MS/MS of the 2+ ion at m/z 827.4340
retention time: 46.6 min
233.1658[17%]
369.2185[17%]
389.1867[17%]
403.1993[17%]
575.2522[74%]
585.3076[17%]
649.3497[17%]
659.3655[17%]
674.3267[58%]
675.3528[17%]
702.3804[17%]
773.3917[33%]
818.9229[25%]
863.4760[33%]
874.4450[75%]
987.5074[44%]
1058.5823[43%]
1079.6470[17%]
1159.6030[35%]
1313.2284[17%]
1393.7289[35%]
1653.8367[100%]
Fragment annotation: a2 233.1658; y4 403.1993; y6 575.2522; y7 674.3267; y8 773.3917; p-NH3++ 818.9229; b8-H2O 863.4760; y9 874.4450; y10 987.5074; y12 1159.6030; y14 1393.7289
Best match: IFSFTALTVVGDGNGR [99%]
Modified residues: none
Molecular formula: C74H116N20O23
Intensity explained: 60%
Bonds covered: 8 of 15
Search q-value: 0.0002
From protein: Small ribosomal subunit protein uS5 (rpsE, P0A7W3)
Observed mass: 1652.853 Da

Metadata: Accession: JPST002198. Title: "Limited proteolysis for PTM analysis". Purified protein subjected to limited proteolysis with trypsin; peptides analysed by LC-MS/MS on a TripleTOF 5600. The peptides come from proteins digested with trypsin. Data acquired on TripleTOF 5600.